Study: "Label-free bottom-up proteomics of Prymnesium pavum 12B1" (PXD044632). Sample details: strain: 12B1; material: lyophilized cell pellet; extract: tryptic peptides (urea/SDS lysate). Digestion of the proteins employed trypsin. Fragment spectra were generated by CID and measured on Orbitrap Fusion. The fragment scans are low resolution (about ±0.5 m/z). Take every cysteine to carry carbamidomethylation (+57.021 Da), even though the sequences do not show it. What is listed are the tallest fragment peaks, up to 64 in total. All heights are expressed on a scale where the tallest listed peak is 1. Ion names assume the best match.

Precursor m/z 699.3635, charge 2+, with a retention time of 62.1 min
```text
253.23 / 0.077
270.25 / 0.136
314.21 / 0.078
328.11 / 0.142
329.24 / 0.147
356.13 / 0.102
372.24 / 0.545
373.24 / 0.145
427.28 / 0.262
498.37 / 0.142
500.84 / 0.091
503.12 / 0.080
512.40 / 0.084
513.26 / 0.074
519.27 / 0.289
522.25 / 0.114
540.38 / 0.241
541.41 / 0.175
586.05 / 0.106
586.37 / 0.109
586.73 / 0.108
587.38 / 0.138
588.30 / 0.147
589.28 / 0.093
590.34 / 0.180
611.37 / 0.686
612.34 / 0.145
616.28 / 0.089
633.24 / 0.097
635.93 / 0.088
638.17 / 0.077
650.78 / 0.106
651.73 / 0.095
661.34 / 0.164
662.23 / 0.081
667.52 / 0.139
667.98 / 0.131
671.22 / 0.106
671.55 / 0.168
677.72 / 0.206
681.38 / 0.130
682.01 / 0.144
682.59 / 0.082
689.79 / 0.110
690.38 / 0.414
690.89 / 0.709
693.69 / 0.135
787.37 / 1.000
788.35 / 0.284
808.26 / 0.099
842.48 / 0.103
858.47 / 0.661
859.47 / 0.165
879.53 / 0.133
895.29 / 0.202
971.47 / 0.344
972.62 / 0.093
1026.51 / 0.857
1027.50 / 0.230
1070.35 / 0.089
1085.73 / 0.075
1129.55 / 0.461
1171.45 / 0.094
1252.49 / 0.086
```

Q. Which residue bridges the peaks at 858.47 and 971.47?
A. A gap of 113.00 fits leucine or isoleucine (L/I), residue mass 113.08.

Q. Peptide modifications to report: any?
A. No, none to report.

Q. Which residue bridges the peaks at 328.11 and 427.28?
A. The match is valine (V): gap 99.17, residue mass 99.07.

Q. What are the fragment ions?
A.
787.37: y7
611.37: b6
858.47: y8
372.24: y3-H2O
971.47: y9
519.27: y4
788.35: y7 M+1
427.28: b4
540.38: b5
859.47: y8 M+1
612.34: b6 M+1
328.11: b3
879.53: b9
633.24: y5
972.62: y9 M+1
616.28: y5-NH3
512.40: a5

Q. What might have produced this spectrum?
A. LDVVIAPGNEDQK
Probability correct: 99%

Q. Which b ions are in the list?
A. b3, b4, b5, b6 and b9.

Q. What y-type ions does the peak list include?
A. y4, y5, y7, y8 and y9.

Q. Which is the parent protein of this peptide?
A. 3-dehydroquinate synthase domain-containing protein (AB1Y20_007421, A0AB34IXY0), residues 265 to 277.